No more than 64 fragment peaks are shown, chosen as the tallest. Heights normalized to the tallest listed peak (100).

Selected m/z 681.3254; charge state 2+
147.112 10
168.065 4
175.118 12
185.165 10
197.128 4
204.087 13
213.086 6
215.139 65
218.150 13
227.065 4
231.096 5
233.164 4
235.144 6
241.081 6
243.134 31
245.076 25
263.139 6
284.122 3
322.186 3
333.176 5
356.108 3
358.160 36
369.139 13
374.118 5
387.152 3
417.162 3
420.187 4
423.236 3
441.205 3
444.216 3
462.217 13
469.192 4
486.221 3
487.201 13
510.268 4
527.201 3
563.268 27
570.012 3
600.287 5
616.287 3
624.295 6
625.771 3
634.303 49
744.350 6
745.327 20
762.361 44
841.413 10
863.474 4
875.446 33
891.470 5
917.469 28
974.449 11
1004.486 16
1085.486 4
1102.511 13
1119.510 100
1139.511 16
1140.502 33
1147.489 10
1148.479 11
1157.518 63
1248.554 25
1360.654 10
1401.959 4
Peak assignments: 147.112 [y1], 218.150 [y2], 333.176 [y3], 462.217 [y4], 563.268 [y5], 634.303 [y6], 762.361 [y7], 875.446 [y8], 1004.486 [y9], 1119.510 [y10], 1248.554 [y11], 243.134 [b2], 358.160 [b3], 487.201 [b4], 600.287 [b5], 616.287 [y6-H2O], 744.350 [y7-H2O], 745.327 [y7-NH3], 469.192 [b4-H2O], 215.139 [a2], 213.086 [int TE-H2O], 227.065 [int ED-H2O], 231.096 [int TE], 245.076 [int ED], 356.108 [int EDE-H2O], 374.118 [int EDE], 417.162 [int ATED], 486.221 [int DELQ]
Best candidate: LEDELQATEDAK
Probability: 99%
Alternative assignments: n/a
Chemical formula: C56H92N14O25; Mass error: +0.3 ppm; Cleavages seen: 11 of 11; Termini: one end was not made by the enzyme; Order taken from the database: none

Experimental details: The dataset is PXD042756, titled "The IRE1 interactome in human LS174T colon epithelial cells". organism=Homo sapiens. Recorded for this sample: strain: LS174T; material: colon epithelial cell line. The peptides come from proteins digested with trypsin. The spectra were recorded on Q Exactive. Where isotope peaks gave a fragment's charge, it was converted to its singly charged m/z.